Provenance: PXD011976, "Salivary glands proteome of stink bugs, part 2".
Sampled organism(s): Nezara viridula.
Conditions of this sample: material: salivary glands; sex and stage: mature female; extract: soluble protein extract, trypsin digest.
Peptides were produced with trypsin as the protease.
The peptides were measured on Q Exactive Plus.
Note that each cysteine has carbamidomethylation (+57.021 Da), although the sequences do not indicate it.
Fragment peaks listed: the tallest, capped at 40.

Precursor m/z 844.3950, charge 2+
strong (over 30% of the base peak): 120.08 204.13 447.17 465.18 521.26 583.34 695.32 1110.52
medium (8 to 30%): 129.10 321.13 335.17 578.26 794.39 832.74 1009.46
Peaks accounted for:
204.13  y2 +GK
335.17  y3 +M
521.26  y4 +W
695.32  y6 +SS
794.39  y7 +V
1009.46  y9 +SQ
1110.52  y10 +T
321.13  b2 +(ac)-MF
465.18  b4 +SG
578.26  b5 +L
129.10  y1-H2O
447.17  b4-H2O
120.08  immonium F
Putative peptide: (ac)-MFSGLTSQVSSWMGK, 99%
Calculated monoisotopic mass: 1686.7746 Da; Precursor error: +0.5 ppm; Explained intensity: 91%; Bonds covered: 9 of 14; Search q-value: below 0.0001; Residues whose order the peaks leave open: M1-F2, S3-G4, S7-Q8, G14-K15